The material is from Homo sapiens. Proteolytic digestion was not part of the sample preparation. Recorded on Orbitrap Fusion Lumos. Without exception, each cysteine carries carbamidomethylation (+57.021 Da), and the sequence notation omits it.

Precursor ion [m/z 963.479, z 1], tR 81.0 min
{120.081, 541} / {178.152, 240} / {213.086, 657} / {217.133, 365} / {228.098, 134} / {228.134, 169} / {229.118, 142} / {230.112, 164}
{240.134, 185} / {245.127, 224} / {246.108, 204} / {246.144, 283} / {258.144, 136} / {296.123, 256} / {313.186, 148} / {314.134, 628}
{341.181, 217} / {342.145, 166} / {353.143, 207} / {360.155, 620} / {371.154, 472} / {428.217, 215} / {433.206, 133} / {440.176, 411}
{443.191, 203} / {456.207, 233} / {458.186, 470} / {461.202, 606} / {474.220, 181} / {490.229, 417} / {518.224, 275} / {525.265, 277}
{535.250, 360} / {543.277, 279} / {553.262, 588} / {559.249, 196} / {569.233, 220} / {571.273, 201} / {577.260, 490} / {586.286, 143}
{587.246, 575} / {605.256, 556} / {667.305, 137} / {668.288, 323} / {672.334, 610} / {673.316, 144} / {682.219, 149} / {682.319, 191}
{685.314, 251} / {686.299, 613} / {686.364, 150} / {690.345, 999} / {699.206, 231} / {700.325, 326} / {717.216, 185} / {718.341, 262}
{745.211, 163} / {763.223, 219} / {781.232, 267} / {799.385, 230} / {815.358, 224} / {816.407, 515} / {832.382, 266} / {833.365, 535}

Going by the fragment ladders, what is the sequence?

Precursor m/z = 963.479, charge = 1+, neutral mass = 962.472 Da.

The b-ion series, read from the N-terminus, with a start of 1.007 (one proton):
b2 245.127: +244.120 = a gap that fits F + P, or L/I + M (order open)
b3 360.155: +115.028 = D
b4 461.202: +101.047 = T
b5 518.224: +57.022 = G
b6 605.256: +87.032 = S
b7 718.341: +113.085 = L/I
b8 832.382: +114.041 = N
What is left from the last b ion to MH+ less water: 113.09 = L/I

These steps get as far as [244.120]DTGSLNL, leaving the gaps open. Each L may be isoleucine.

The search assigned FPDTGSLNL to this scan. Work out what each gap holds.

- FP: calculated 244.121, observed 244.120
Total: 962.471 Da calculated, 962.472 Da from the precursor.

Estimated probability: 99%
Assigned peaks: 120.08: F immonium | 217.13: a2 | 228.10: internal TGS-H2O | 228.13: y2-H2O | 240.13: internal GSL-H2O | 245.13: b2 | 246.11: internal TGS | 246.14: y2 | 258.14: internal GSL | 296.12: internal PDT-H2O | 314.13: internal PDT | 360.16: b3 | 371.15: internal PDTG | 433.21: a4 | 443.19: b4-H2O | 458.19: internal PDTGS | 461.20: b4 | 490.23: a5 | 518.22: b5 | 571.27: internal PDTGSL | 577.26: a6 | 587.25: b6-H2O | 605.26: b6 | 690.35: a7 | 700.33: b7-H2O | 718.34: b7 | 799.39: y8-NH3 | 815.36: b8-NH3 | 816.41: y8 | 832.38: b8